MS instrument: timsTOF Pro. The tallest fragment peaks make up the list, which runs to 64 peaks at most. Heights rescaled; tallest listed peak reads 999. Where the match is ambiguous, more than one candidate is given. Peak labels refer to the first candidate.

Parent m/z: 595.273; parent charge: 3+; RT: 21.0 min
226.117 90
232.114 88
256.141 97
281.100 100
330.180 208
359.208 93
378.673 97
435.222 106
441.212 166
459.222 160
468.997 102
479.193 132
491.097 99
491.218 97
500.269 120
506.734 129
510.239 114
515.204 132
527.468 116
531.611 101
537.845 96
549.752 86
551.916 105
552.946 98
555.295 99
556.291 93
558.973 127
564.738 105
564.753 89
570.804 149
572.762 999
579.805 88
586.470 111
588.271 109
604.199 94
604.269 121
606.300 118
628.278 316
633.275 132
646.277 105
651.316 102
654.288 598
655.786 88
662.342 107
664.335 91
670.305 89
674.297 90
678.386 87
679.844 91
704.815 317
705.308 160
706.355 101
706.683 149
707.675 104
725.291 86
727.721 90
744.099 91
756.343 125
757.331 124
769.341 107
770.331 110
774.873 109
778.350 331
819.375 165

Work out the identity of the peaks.
491.22 = y4, 628.28 = y5 +H, 756.34 = y6 +Q, 378.67 = y6 2+, 572.76 = y9 2+ +PQY, 654.29 = y10 2+ +Y, 704.82 = y11 2+ +T, 778.35 = y12 2+ +F, 769.34 = y12-H2O 2+, 819.38 = y13-NH3 2+, 459.22 = b4-H2O

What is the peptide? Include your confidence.
EVFTYPQYQHRSDN - 99%